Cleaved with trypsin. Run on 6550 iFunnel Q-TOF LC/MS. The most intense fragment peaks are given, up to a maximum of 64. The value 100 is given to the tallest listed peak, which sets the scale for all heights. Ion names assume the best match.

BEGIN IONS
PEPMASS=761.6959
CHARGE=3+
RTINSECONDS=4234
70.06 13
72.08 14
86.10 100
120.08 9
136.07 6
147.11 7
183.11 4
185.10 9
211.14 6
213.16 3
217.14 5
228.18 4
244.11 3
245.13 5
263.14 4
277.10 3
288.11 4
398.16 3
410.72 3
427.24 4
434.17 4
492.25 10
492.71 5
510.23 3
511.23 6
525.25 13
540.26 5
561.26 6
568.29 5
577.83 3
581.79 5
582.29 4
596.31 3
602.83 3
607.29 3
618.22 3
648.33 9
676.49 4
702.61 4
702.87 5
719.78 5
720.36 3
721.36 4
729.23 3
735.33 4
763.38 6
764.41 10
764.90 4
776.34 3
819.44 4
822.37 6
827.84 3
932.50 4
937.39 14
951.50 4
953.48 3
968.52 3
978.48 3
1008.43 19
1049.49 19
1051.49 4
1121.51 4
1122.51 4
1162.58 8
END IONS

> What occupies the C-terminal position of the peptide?
Lysine, K.

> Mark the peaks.
y1 +K (147.11), y6 (735.33), y7 +S (822.37), y8 +D (937.39), y9 +A (1008.43), y10 +L (1121.51), y10^2 (561.26), b5 (510.23), b6 +P (607.29), b7 +L (720.36), b8 +V (819.44), b10 +DD (1049.49), b10^2 (525.25), b11 +I (1162.58), b11^2 (581.79), y18-H2O^2 (978.48), internal-LP (211.14), internal-PLVDD (540.26), Imm-P (70.06), Imm-V (72.08), Imm-L/I (86.10), y10 iso1 (1122.51)

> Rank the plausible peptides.
DHGSLPLVDDILADSDLDNMK
Est. probability: 99%

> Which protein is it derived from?
Uncharacterized protein (MEALZ_0695, G4T1G8), residues 165 to 185.

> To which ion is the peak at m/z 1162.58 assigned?
m/z 1162.58 is due to b11, that is, the first 11 residues (DHGSLPLVDDI), charge 1+.

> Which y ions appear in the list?
y1, y6, y7, y8, y9 and y10.

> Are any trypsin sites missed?
Zero.